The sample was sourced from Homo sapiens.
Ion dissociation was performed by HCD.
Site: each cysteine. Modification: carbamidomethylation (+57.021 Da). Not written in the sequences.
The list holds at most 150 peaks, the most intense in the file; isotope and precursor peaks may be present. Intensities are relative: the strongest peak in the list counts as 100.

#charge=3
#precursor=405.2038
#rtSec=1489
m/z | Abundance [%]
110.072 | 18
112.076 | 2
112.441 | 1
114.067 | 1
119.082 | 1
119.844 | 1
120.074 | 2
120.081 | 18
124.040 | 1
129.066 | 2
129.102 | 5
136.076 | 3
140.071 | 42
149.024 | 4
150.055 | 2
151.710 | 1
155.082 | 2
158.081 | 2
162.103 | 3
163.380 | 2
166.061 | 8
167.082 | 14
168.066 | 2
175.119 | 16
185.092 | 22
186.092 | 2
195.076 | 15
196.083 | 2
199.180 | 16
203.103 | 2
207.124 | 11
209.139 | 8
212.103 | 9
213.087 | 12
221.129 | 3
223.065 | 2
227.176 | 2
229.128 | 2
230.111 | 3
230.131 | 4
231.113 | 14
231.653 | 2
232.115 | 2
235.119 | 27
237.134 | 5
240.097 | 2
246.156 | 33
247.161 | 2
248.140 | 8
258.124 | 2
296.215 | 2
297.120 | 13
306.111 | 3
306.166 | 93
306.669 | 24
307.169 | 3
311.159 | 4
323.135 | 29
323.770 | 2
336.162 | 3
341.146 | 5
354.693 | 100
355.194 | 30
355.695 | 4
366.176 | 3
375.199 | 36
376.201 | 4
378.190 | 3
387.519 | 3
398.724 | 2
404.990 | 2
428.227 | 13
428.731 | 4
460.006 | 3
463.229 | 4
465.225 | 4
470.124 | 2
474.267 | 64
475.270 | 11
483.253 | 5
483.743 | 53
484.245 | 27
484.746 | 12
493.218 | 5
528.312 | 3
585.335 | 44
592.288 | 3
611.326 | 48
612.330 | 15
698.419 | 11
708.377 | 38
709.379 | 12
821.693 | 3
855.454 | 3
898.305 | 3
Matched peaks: {"110.072": "Imm-H", "120.081": "Imm-F", "175.119": "y1", "203.103": "a2", "207.124": "internal PH-28", "209.139": "internal HV-28", "213.087": "b2-18", "229.128": "y2-17", "235.119": "internal PH", "237.134": "internal HV", "246.156": "y2", "247.161": "y2 isotope", "306.166": "y5^2+", "306.669": "y5^2+ isotope", "307.169": "y5^2+ 2nd isotope", "341.146": "b3-18", "354.693": "y6^2+", "355.194": "y6^2+ isotope", "355.695": "y6^2+ 2nd isotope", "366.176": "internal HVE", "375.199": "y3", "376.201": "y3 isotope", "428.227": "y7^2+", "428.731": "y7^2+ isotope", "463.229": "internal PHVE", "474.267": "y4", "475.270": "y4 isotope", "483.253": "y8-18^2+", "483.743": "y8-17^2+", "484.245": "y8-17^2+ isotope", "484.746": "y8-17^2+ 2nd isotope", "611.326": "y5", "612.330": "y5 isotope", "708.377": "y6", "709.379": "y6 isotope", "855.454": "y7"}
Assignment: ETQFPHVEAR
Match probability: 99%
Theoretical neutral mass: 1212.5887 Da | Bond coverage: 7 of 9 | Protein: Testis-expressed protein 13A (TEX13A, Q9BXU3) | Taxon: Homo sapiens | Order not shown by the fragments: E1-Q3